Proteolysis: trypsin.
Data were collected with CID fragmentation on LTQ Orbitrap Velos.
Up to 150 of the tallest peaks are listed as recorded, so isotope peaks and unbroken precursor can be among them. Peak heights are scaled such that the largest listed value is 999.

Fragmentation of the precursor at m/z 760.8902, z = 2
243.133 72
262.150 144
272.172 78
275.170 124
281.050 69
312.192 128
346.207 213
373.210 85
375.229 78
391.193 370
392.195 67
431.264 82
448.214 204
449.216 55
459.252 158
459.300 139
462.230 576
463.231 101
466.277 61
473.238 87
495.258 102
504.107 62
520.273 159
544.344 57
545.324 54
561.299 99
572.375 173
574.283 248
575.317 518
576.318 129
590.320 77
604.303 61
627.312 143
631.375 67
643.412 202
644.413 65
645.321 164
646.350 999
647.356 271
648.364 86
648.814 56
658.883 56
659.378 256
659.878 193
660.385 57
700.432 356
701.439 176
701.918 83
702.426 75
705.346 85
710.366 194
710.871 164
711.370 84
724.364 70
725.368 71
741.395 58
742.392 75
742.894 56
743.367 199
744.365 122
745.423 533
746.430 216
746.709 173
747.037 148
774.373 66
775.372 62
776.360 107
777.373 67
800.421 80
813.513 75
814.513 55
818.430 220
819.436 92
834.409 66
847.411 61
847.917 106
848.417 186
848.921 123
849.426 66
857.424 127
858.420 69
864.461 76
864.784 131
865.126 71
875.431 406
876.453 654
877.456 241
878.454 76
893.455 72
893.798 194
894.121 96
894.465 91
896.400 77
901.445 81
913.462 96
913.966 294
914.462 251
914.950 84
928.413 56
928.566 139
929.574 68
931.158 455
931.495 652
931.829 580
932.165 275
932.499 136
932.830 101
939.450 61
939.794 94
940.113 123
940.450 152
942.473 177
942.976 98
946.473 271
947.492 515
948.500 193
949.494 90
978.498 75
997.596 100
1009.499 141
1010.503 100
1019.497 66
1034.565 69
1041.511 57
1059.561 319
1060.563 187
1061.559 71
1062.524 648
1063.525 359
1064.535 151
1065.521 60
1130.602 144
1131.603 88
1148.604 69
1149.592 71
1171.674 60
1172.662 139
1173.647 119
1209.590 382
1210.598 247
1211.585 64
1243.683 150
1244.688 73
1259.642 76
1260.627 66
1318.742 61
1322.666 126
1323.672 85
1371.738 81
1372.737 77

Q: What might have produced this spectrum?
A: TPLFDAMVALAESR (99%)

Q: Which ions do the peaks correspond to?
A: y2 (262.150); b3 (312.192); y7^2+ (373.210); y3 (391.193); y3 iso1 (392.195); a4 (431.264); b4 (459.252); y4 (462.230); y4 iso1 (463.231); internal-PLFD (473.238); b5 (574.283); y5 (575.317); y5 iso1 (576.318); b6-H2O (627.312); b6 (645.321); y6 (646.350); y6 iso1 (647.356); y6 iso2 (648.364); y13^2+ (710.366); y13^2+ iso1 (710.871); y13^2+ iso2 (711.370); y7 (745.423); y7 iso1 (746.430); b7 (776.360); b8-H2O (857.424); b8-H2O iso1 (858.420); b8 (875.431); y8 (876.453); y8 iso1 (877.456); y8 iso2 (878.454); b9 (946.473); y9 (947.492); y9 iso1 (948.500); b10 (1059.561); b10 iso1 (1060.563); b10 iso2 (1061.559); y10 (1062.524); y10 iso1 (1063.525); y10 iso2 (1064.535); b11 (1130.602); b11 iso1 (1131.603); y11 (1209.590); y11 iso1 (1210.598); b12 (1259.642); y12 (1322.666); y12 iso1 (1323.672)